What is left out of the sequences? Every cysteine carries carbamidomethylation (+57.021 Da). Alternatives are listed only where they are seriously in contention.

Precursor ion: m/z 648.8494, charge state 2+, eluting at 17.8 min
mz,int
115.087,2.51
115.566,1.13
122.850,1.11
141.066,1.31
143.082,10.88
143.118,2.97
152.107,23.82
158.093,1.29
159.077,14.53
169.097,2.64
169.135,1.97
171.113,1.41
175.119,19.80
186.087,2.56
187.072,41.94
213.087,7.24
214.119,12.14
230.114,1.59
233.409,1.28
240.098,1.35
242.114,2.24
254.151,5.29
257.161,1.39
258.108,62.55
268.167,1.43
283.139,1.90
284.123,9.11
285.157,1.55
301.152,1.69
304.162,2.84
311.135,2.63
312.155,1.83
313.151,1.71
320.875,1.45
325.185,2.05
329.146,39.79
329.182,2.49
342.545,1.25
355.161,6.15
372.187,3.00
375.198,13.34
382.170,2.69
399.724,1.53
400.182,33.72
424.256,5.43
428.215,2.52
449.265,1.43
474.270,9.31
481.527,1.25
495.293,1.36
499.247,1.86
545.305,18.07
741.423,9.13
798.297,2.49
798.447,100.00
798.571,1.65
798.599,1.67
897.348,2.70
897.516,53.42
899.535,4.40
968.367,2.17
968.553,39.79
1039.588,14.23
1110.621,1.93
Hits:
#1 DAAAAVGK(cr)AVAER (0.99)
Elemental formula: C55H93N17O19 | Calculated mass: 1295.6834 Da | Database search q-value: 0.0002 | Precursor neutral mass: 1295.684 Da | Order not fixed by the main ion series: D1-A2
Peak identities:
- 115.087: internal-AA-CO
- 143.082: internal-AA
- 143.118: internal-AV-CO
- 158.093: y(1)-NH3
- 159.077: a(2)
- 171.113: internal-AV
- 175.119: y(1)
- 187.072: b(2)
- 214.119: internal-AAA
- 230.114: a(3)
- 240.098: b(3)-H2O
- 254.151: internal-GK(cr)
- 258.108: b(3)
- 268.167: internal-K(cr)A
- 285.157: internal-AAAA
- 301.152: a(4)
- 304.162: y(2)
- 311.135: b(4)-H2O
- 325.185: internal-GK(cr)A
- 329.146: b(4)
- 372.187: a(5)
- 375.198: y(3)
- 382.170: b(5)-H2O
- 399.724: y(7)++
- 400.182: b(5)
- 424.256: internal-AVGK(cr)
- 449.265: y(8)++
- 474.270: y(4)
- 499.247: b(6)
- 545.305: y(5)
- 741.423: y(6)
- 798.447: y(7)
- 897.516: y(8)
- 968.553: y(9)
- 1039.588: y(10)
- 1110.621: y(11)

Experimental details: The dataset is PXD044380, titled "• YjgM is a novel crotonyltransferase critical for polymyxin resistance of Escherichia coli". The biological material was derived from Escherichia coli. Recorded for this sample: material: whole-cell protein; genotype: wild type; extract: crotonyl-lysine peptide enrichment. Protease used: trypsin. Fragmentation by HCD; spectra measured on Q Exactive.